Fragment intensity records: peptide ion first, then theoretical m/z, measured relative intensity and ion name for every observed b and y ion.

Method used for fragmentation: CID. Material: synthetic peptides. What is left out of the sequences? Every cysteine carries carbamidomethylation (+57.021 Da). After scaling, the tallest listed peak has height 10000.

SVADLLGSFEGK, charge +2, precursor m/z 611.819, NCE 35
187.108 ... 500 [b2]
204.134 ... 500 [y2]
258.145 ... 300 [b3]
333.177 ... 500 [y3]
373.172 ... 500 [b4]
480.245 ... 1300 [y4]
483.251 ... 100 [y9++]
486.256 ... 1600 [b5]
518.769 ... 1100 [y10++]
567.277 ... 2100 [y5]
568.303 ... 700 [y11++]
599.340 ... 3401 [b6]
624.299 ... 10000 [y6]
656.361 ... 1100 [b7]
737.383 ... 4199 [y7]
743.393 ... 600 [b8]
850.467 ... 1000 [y8]
890.462 ... 300 [b9]
965.494 ... 1300 [y9]
1019.504 ... 1200 [b10]
1036.531 ... 3999 [y10]
1076.526 ... 300 [b11]

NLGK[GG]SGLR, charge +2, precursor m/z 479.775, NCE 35
175.119 ... 700 [y1]
216.632 ... 100 [y4++]
228.134 ... 2000 [b2]
285.156 ... 300 [b3]
288.203 ... 500 [y2]
337.701 ... 400 [y5++]
345.224 ... 1600 [y3]
366.212 ... 2100 [y6++]
392.719 ... 200 [b7++]
422.754 ... 4199 [y7++]
432.257 ... 3101 [y4]
527.294 ... 1200 [b4]
614.326 ... 600 [b5]
671.347 ... 300 [b6]
674.394 ... 1200 [y5]
731.416 ... 10000 [y6]
784.431 ... 600 [b7]
844.500 ... 200 [y7]

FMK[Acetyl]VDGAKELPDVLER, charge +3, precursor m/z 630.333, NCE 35
279.116 ... 500 [b2]
304.162 ... 200 [y2]
364.701 ... 2500 [y6++]
417.246 ... 500 [y3]
421.243 ... 200 [y7++]
449.222 ... 2400 [b3]
460.239 ... 200 [b8++]
516.314 ... 1500 [y4]
524.760 ... 1500 [b9++]
548.290 ... 8799 [b4]
549.811 ... 400 [y9++]
581.302 ... 3799 [b10++]
585.330 ... 300 [y10++]
613.841 ... 3000 [y11++]
663.317 ... 600 [b5]
671.354 ... 2300 [y12++]
687.342 ... 100 [b12++]
720.888 ... 5000 [y13++]
728.394 ... 8198 [y6]
736.876 ... 200 [b13++]
791.376 ... 800 [b7]
805.941 ... 10000 [y14++]
841.478 ... 700 [y7]
871.461 ... 1000 [y15++]
919.471 ... 300 [b8]
970.520 ... 500 [y8]
1048.513 ... 1000 [b9]
1161.597 ... 1200 [b10]

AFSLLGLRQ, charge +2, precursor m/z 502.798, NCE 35
147.076 ... 600 [y1]
219.113 ... 700 [b2]
303.178 ... 2400 [y2]
306.145 ... 600 [b3]
393.745 ... 700 [y7++]
416.262 ... 2800 [y3]
419.229 ... 1100 [b4]
429.763 ... 1899 [b8++]
467.279 ... 3601 [y8++]
473.283 ... 10000 [y4]
532.313 ... 4299 [b5]
586.367 ... 3101 [y5]
589.334 ... 1400 [b6]
699.451 ... 600 [y6]
702.419 ... 1500 [b7]
786.483 ... 2700 [y7]
858.520 ... 7900 [b8]

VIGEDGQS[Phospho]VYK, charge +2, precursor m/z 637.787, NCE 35
213.160 ... 200 [b2]
514.251 ... 200 [b5]
531.711 ... 200 [y9++]
576.243 ... 100 [y4]
588.253 ... 10000 [y10++]
761.323 ... 200 [y6]
876.350 ... 300 [y7]
965.398 ... 100 [b9]
1062.414 ... 1100 [y9]

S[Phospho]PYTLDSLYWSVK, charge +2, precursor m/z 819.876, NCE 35
246.181 ... 300 [y2]
265.058 ... 500 [b2]
333.213 ... 3201 [y3]
428.122 ... 1700 [b3]
499.253 ... 300 [y8++]
519.293 ... 5200 [y4]
529.169 ... 3000 [b4]
555.795 ... 100 [y9++]
606.319 ... 600 [y10++]
642.253 ... 500 [b5]
682.356 ... 5298 [y5]
687.851 ... 2800 [y11++]
736.377 ... 1100 [y12++]
757.280 ... 2200 [b6]
795.440 ... 2200 [y6]
844.312 ... 300 [b7]
882.472 ... 4500 [y7]
957.396 ... 700 [b8]
997.499 ... 6201 [y8]
1110.583 ... 8501 [y9]
1120.460 ... 1100 [b9]
1211.631 ... 10000 [y10]
1306.539 ... 800 [b10]
1374.694 ... 600 [y11]
1393.571 ... 200 [b11]
1492.640 ... 500 [b12]

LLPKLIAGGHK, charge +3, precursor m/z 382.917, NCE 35
199.611 ... 1600 [y4++]
227.175 ... 1100 [b2]
398.215 ... 100 [y4]
452.323 ... 1000 [b4]
460.787 ... 10000 [y9++]
469.252 ... 200 [y5]
517.329 ... 100 [y10++]

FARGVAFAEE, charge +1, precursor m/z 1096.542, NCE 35
375.214 ... 700 [b3]
432.235 ... 200 [b4]
531.304 ... 300 [b5]
602.341 ... 600 [b6]
722.336 ... 300 [y7]
749.409 ... 700 [b7]
820.446 ... 1500 [b8]
878.437 ... 1500 [y8]
949.489 ... 10000 [b9]

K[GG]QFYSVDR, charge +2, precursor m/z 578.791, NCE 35
175.119 ... 500 [y1]
290.146 ... 700 [y2]
371.204 ... 1899 [b2]
389.214 ... 600 [y3]
457.722 ... 100 [y7++]
476.246 ... 3101 [y4]
518.272 ... 2200 [b3]
639.310 ... 3999 [y5]
681.336 ... 1300 [b4]
768.367 ... 400 [b5]
786.378 ... 10000 [y6]
867.436 ... 500 [b6]
914.437 ... 1000 [y7]
982.463 ... 800 [b7]

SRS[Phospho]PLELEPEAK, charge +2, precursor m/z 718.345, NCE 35
218.150 ... 2100 [y2]
244.140 ... 300 [b2]
347.193 ... 100 [y3]
408.211 ... 200 [y7++]
411.139 ... 300 [b3]
444.245 ... 10000 [y4]
496.726 ... 100 [b8++]
513.279 ... 300 [y9++]
573.288 ... 2000 [y5]
596.779 ... 700 [y10++]
609.774 ... 200 [b10++]
621.276 ... 400 [b5]
645.292 ... 400 [b11++]
674.829 ... 200 [y11++]
686.372 ... 3701 [y6]
750.318 ... 1000 [b6]
815.415 ... 500 [y7]
863.402 ... 700 [b7]
928.499 ... 100 [y8]
992.445 ... 5098 [b8]
1025.551 ... 1300 [y9]
1192.550 ... 800 [y10]
1218.540 ... 1899 [b10]
1289.577 ... 700 [b11]